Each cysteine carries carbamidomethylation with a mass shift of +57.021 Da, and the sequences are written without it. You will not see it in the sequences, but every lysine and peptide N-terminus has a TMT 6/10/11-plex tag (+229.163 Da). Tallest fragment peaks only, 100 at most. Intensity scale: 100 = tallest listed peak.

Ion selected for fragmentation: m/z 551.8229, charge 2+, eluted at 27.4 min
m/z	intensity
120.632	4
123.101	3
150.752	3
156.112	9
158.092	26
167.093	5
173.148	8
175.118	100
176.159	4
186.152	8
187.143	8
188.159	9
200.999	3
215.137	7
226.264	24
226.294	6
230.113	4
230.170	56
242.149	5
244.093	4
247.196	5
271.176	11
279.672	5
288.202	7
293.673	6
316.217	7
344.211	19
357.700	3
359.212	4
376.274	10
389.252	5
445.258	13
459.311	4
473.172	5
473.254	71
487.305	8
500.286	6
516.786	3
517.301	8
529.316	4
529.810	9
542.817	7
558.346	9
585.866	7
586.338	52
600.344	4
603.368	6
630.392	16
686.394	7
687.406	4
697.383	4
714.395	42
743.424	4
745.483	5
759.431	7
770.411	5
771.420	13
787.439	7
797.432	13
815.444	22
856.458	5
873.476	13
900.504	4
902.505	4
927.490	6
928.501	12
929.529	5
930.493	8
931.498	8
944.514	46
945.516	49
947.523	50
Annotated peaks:
  175.118 y1
  473.254 b2
  230.170 tag ion
  586.338 b3
  714.395 b4
  158.092 y1-NH3
  815.444 b5
  344.211 b1
  630.392 y5
  445.258 a2
  797.432 b5-H2O
  271.176 y2-NH3
  558.346 a3
  187.143 int(TL-CO)
  288.202 y2
  215.137 int(TL)
  759.431 y6
  316.217 a1
  542.817 precursor-H2O++
  500.286 y4-NH3
  242.149 int(IQ)
  389.252 y3
  230.113 int(QT)
Ranking: {"NEIQTLR": "99%"}
PTMs: only the fixed ones | Molecular formula: C44[13C]4H84N13[15N]O15 | Monoisotopic mass: 1101.6345 Da | Share of listed intensity explained: 54% | Backbone bonds with an ion: 6 of 6 | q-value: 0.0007 | Precursor neutral mass: 1101.631 Da | Order not fixed by the main ion series: none

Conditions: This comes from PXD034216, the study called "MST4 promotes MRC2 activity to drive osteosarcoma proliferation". Species sampled: Homo sapiens. Experimental condition: strain: SaOS-2; material: osteosarcoma cells; tmt mix: MST4 overexpression and empty vector control, three replicates each. Digestion was done with trypsin. MS2 spectra: HCD, acquired on Orbitrap Fusion.